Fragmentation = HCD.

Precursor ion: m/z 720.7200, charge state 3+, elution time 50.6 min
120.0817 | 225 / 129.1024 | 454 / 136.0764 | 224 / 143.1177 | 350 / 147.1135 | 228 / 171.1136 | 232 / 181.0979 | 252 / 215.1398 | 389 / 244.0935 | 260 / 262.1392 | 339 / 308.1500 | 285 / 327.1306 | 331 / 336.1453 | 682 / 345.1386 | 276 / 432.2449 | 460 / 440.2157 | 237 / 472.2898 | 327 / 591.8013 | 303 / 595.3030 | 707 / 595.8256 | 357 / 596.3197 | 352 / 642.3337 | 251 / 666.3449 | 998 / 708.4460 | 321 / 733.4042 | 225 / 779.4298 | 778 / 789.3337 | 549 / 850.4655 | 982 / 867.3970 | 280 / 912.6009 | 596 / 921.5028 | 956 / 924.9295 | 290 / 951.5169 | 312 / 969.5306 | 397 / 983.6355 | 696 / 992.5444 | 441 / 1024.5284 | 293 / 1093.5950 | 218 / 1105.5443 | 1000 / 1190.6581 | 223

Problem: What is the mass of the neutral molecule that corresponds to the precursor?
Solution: Neutral mass = 3 × (m/z − 1.00728) = 2159.138 Da.

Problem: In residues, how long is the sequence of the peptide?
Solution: It has 20 residues.

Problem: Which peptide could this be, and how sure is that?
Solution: NVMRIINEPTAAAIAYGLDK 99%

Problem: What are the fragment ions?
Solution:
* 129.1024 = y(1)-H2O
* 136.0764 = immonium Y
* 143.1177 = int GL-CO
* 147.1135 = y(1)
* 171.1136 = int GL
* 244.0935 = int NE
* 262.1392 = y(2)
* 432.2449 = y(4)
* 595.3030 = y(5)
* 595.8256 = y(12)++
* 666.3449 = y(6)
* 779.4298 = y(7)
* 850.4655 = y(8)
* 921.5028 = y(9)
* 992.5444 = y(10)
* 1093.5950 = y(11)